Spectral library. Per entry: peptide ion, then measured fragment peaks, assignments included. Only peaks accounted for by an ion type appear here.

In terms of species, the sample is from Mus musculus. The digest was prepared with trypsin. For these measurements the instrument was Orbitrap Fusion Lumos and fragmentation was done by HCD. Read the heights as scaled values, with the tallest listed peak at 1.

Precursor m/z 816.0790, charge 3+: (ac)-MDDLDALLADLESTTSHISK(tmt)
146.063;0.28 [a1+]
174.058;0.47 [b1+]
187.071;0.08 [int. DA]
201.123;0.14 [int. IS]
203.066;0.11 [int. DD-CO]
229.118;0.15 [int. DL]
230.170;0.12 [intact tag]
231.061;0.17 [int. DD]
289.085;0.18 [b2+]
300.156;0.45 [int. LDA]
344.145;0.19 [int. DDL]
357.229;0.09 [y4++]
376.276;0.24 [y1+]
404.113;0.52 [b3+]
413.240;0.11 [int. LDAL]
459.173;0.41 [int. DDLD]
463.308;1.00 [y2+]
489.202;0.11 [a4+]
517.197;0.37 [b4+]
545.309;0.10 [y8++]
576.392;0.63 [y3+]
632.223;0.28 [b5+]
666.372;0.09 [y10++]
703.260;0.19 [b6+]
713.451;0.39 [y4+]
723.886;0.10 [y11++]
759.405;0.13 [y12++]
759.906;0.16 [y12++ 13C]
800.483;0.36 [y5+]
901.530;0.27 [y6+]
1002.577;0.17 [y7+]
1089.610;0.34 [y8+]
1218.652;0.23 [y9+]
1331.737;0.07 [y10+]
1332.740;0.07 [y10+ 13C]
1446.762;0.08 [y11+]
1517.799;0.08 [y12+]
ID confidence: high

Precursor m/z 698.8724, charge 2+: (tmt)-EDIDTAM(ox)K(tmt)
230.170;0.13 [intact tag]
331.218;0.04 [a1+]
359.213;0.04 [b1+]
376.276;0.05 [y1+]
459.313;0.05 [y2-CH4SO+]
474.240;0.17 [b2+]
530.350;0.03 [y3-CH4SO+]
559.329;0.04 [a3+]
587.324;0.04 [b3+]
631.398;0.11 [y4-CH4SO+]
666.875;1.00 [precursor-CH4SO++]
702.351;0.19 [b4+]
746.425;0.06 [y5-CH4SO+]
775.404;0.02 [a5+]
803.399;0.05 [b5+]
846.441;0.02 [a6+]
856.425;0.02 [b6-H2O+]
859.509;0.07 [y6-CH4SO+]
874.436;0.07 [b6+]
957.472;0.03 [b7-CH4SO+]
974.533;0.04 [y7-CH4SO+]
ID confidence: high

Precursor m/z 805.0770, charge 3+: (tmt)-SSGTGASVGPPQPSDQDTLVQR
155.081;0.14 [int. GP]
175.119;0.11 [y1+]
226.119;0.16 [int. PQ]
230.170;0.15 [intact tag]
303.178;0.10 [y2+]
323.172;0.15 [int. PPQ]
380.194;0.11 [int. GPPQ]
404.234;0.07 [b2+]
562.304;0.10 [b4+]
616.378;0.36 [y5+]
619.325;0.29 [b5+]
662.367;0.14 [a6+]
690.363;0.46 [b6+]
731.403;0.08 [y6+]
740.874;0.14 [y13++]
741.375;0.19 [y13++ 13C]
749.400;0.18 [a7+]
759.384;0.35 [b7-H2O+]
777.395;0.82 [b7+]
848.468;0.18 [a8+]
858.453;0.14 [b8-H2O+]
859.462;0.35 [y7+]
876.463;0.29 [b8+]
933.484;0.69 [b9+]
974.490;0.09 [y8+]
1061.523;0.14 [y9+]
1141.559;0.08 [y10-NH3+]
1158.575;0.93 [y10+]
1159.578;1.00 [y10+ 13C]
1269.613;0.09 [y11-NH3+]
1270.610;0.10 [y11-NH3+ 13C]
1383.687;0.34 [y12+]
1384.690;0.51 [y12+ 13C]
ID confidence: high

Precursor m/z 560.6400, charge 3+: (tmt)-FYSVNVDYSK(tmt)
120.081;0.04 [immonium F]
136.076;0.37 [immonium Y]
186.124;0.08 [int. VN-CO]
214.119;0.07 [int. VN]
230.170;0.31 [intact tag]
251.103;0.10 [int. YS]
349.244;0.08 [a1+]
376.276;0.38 [y1+]
377.239;0.24 [b1+]
463.308;0.83 [y2+]
512.307;0.07 [a2+]
540.302;0.35 [b2+]
599.340;0.12 [a3+]
608.361;0.03 [y3-H2O+]
609.324;0.39 [b3-H2O+]
626.371;0.59 [y3+]
627.334;1.00 [b3+]
698.408;0.19 [a4+]
708.392;0.14 [b4-H2O+]
723.388;0.07 [y4-H2O+]
726.403;0.52 [b4+]
741.398;0.53 [y4+]
812.450;0.12 [a5+]
840.446;0.74 [b5+]
939.514;0.03 [b6+]
1037.514;0.07 [b7-NH3+]
1054.541;0.19 [b7+]
ID confidence: high

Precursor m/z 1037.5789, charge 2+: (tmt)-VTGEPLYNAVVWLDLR
136.076;0.31 [immonium Y]
159.092;0.10 [immonium W]
175.119;0.32 [y1+]
230.170;0.89 [intact tag]
288.203;1.00 [y2+]
301.244;0.25 [a1+]
329.239;0.22 [b1+]
342.203;0.17 [int. LDL]
430.287;0.20 [b2+]
487.308;0.14 [b3+]
588.356;0.31 [a4+]
616.351;0.47 [b4+]
826.490;0.17 [b6+]
989.552;0.12 [b7+]
1103.593;0.11 [b8+]
1174.633;0.18 [b9+]
1458.809;0.16 [y12+]
ID confidence: high